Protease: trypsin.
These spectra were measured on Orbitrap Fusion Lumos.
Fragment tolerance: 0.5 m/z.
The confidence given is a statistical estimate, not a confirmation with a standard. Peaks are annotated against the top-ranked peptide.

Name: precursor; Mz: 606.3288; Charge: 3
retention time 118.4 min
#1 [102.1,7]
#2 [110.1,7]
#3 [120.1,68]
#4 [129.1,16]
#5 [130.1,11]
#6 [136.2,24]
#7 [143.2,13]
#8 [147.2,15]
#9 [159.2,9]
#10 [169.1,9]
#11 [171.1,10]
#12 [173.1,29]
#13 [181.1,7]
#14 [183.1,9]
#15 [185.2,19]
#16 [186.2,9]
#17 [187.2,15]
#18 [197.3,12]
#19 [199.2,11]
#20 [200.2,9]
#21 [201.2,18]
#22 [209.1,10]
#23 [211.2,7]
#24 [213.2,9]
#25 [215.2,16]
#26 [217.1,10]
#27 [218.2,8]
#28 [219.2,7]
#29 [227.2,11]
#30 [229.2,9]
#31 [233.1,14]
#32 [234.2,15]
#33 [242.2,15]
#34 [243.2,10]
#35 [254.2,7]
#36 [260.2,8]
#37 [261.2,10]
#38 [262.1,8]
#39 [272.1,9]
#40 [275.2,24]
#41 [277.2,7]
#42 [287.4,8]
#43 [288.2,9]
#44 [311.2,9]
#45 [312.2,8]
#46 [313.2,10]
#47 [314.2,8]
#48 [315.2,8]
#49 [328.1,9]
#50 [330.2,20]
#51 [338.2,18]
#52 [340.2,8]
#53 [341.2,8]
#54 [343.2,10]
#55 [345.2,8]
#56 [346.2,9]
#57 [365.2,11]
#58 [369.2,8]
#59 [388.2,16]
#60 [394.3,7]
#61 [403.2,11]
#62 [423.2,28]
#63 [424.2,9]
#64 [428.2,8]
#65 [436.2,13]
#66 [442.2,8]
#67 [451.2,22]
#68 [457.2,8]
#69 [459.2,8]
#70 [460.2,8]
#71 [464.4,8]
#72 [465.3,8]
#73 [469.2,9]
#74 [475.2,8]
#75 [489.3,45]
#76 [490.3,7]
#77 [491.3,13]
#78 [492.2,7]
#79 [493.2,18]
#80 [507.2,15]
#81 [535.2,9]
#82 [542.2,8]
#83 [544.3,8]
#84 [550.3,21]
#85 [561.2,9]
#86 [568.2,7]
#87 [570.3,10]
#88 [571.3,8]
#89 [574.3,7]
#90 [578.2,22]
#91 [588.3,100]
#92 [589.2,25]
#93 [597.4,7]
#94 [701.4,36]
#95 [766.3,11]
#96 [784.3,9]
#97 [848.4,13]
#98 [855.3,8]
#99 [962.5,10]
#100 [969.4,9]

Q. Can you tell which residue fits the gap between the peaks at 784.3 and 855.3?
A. The gap equals 71.0 and corresponds to alanine (A), which has a residue mass of 71.0.

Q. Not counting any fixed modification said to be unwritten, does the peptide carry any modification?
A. None.

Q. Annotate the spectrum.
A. [(147.2, "y1 +K"), (275.2, "y3 +GA"), (388.2, "y4 +L"), (489.3, "y5 +T"), (588.3, "y6 +V"), (701.4, "y7 +L"), (848.4, "y8 +F"), (962.5, "y9 +N"), (227.2, "b2 +EP"), (469.2, "b4 +EI"), (568.2, "b5 +V"), (784.3, "b7 +DT"), (855.3, "b8 +A"), (428.2, "b8^2"), (969.4, "b9 +N"), (570.3, "y6-18"), (451.2, "b4-18"), (766.3, "b7-18"), (102.1, "a1"), (328.1, "a3"), (120.1, "imm(F)"), (490.3, "y5 13C"), (589.2, "y6 13C")]

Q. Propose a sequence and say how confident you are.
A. EPEIVDTANFLVTLGAK
Match confidence: 99%
Other possibilities: -